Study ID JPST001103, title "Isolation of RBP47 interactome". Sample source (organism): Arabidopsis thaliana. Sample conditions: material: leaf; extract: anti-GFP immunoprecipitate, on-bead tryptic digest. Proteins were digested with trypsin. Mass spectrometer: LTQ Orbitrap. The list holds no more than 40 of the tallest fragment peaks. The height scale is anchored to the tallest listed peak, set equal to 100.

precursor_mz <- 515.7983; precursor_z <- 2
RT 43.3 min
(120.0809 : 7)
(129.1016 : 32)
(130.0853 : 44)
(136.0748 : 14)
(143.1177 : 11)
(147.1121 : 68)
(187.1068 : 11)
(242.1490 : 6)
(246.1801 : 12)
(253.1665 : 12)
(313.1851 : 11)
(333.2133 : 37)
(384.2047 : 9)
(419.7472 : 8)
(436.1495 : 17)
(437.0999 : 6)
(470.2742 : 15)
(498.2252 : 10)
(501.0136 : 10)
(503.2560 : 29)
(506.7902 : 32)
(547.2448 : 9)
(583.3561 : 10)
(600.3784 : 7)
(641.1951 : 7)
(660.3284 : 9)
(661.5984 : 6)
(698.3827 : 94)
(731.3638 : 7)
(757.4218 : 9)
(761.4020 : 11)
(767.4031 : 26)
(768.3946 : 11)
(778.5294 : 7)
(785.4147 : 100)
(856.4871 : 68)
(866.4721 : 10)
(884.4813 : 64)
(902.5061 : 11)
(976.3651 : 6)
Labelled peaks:
* 785.4147 = b7
* 698.3827 = b6
* 147.1121 = y1
* 856.4871 = a8
* 884.4813 = b8
* 130.0853 = y1-NH3
* 333.2133 = y3
* 129.1016 = y1-H2O
* 506.7902 = precursor-H2O²⁺
* 767.4031 = b7-H2O
* 470.2742 = b4
* 246.1801 = y2
* 253.1665 = b2-NH3
* 768.3946 = b7-NH3
* 761.4020 = y7
* 187.1068 = internal SV
* 866.4721 = b8-H2O
* 583.3561 = b5
* 384.2047 = b7-H2O²⁺
* 757.4218 = a7
Likeliest peptide: LRAEIDSVK 99%
Modified residues: none; Formula: C44H79N13O15; Mass error: +0.2 ppm; Share of listed intensity explained: 77%; Bonds covered: 6 of 8; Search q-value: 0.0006; Observed mass: 1029.582 Da